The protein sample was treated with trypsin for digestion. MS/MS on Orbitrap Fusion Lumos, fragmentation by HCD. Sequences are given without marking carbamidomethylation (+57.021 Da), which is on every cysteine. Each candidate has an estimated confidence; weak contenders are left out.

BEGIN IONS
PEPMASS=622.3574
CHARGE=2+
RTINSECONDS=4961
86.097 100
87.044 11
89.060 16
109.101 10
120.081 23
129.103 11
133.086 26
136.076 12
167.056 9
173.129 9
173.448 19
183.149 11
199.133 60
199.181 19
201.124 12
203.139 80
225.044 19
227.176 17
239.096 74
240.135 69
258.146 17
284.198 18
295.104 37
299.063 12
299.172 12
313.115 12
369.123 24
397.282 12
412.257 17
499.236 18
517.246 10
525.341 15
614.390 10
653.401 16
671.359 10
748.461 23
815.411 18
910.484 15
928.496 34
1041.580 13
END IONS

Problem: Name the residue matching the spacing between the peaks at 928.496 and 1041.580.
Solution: The peaks are 113.084 apart, matching leucine or isoleucine (L/I) with residue mass 113.084.

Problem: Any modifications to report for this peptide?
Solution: None.

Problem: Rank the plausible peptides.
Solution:
1) GSLMGAIQGLLLA 99%

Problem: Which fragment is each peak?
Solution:
* 86.10 = imm(L/I)
* 173.13 = internal-SL-CO
* 199.18 = internal-LL-CO
* 201.12 = internal-SL
* 203.14 = y2
* 227.18 = internal-LL
* 240.14 = b3-H2O
* 258.15 = b3
* 284.20 = internal-GLL
* 299.17 = internal-IQG
* 397.28 = internal-GLLL
* 412.26 = internal-IQGL
* 499.24 = b6-H2O
* 517.25 = b6
* 614.39 = y6
* 815.41 = b9
* 910.48 = b10-H2O
* 928.50 = b10
* 1041.58 = b11

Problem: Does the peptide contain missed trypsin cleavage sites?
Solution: No.

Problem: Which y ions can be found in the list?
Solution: y2 and y6.

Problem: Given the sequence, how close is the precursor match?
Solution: Theoretical m/z = 622.3576, thus error = -0.3 ppm.

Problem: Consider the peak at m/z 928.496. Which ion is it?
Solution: m/z 928.496 is due to b10, that is, the first 10 residues (GSLMGAIQGL), charge 1+.